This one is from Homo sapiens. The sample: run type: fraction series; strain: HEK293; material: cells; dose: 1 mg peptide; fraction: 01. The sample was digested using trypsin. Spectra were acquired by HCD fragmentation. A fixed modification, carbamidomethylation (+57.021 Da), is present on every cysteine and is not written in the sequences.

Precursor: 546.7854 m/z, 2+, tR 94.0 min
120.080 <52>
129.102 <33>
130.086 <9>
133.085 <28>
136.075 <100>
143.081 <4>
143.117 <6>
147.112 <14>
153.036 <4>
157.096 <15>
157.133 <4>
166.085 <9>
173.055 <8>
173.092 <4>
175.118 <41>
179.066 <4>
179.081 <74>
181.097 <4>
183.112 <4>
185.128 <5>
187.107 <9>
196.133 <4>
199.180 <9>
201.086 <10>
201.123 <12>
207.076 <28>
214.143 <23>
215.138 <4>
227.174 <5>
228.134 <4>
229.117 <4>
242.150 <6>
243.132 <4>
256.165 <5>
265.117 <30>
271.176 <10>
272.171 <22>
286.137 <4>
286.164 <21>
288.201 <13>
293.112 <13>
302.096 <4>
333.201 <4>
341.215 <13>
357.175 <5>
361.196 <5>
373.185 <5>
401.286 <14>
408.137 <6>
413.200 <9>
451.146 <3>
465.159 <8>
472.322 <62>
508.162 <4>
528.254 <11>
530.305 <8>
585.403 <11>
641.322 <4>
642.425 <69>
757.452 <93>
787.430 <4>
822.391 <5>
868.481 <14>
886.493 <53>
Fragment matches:
175.118: y1
288.201: y2
401.286: y3
472.322: y4
585.403: y5
642.425: y6
757.452: y7
886.493: y8
207.076: b1
451.146: b3
508.162: b4
271.176: y2-NH3
868.481: y8-H2O
179.081: a1
157.133: IA-CO internal
173.055: DG internal
185.128: IA internal
199.180: LL-CO internal
227.174: LL internal
242.150: GIA internal
286.137: DGI internal
302.096: EDG internal
357.175: DGIA internal
136.075: imm. Y
Top hit: (carb)-YEDGIALLR - almost certain
Molecular formula: C48H77N13O16; Cleavages seen: 8 of 8; From protein: Anaphase-promoting complex subunit 7 (ANAPC7, Q9UJX3); Position in protein: 458-466; Neutral mass: 1091.556 Da; Residues whose order the peaks leave open: none